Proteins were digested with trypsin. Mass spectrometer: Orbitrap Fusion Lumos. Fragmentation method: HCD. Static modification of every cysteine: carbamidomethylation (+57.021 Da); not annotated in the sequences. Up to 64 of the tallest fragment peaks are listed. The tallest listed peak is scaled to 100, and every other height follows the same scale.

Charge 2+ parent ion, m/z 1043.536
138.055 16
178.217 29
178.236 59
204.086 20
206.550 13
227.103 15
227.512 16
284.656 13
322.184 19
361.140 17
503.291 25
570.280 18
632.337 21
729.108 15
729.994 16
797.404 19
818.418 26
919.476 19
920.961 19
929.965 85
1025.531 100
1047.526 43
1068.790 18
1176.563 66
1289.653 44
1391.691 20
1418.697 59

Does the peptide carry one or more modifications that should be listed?
No, none.

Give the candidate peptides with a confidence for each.
LNPETLELEQTWETNIR
Confidence: 90%

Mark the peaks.
y4 (503.291) | y5 (632.337) | y6 (818.418) | y7 (919.476) | y8 (1047.526) | y9 (1176.563) | y10 (1289.653) | y11 (1418.697) | y15++ (929.965) | b7 (797.404) | y15-H2O++ (920.961) | internal PE (227.103) | internal PETLE (570.280)

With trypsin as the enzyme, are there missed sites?
No, none.

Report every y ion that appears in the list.
y4, y5, y6, y7, y8, y9, y10, y11 and y15.

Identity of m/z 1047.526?
The signal at m/z 1047.526 corresponds to y8, namely the last 8 residues (QTWETNIR), charge 1+.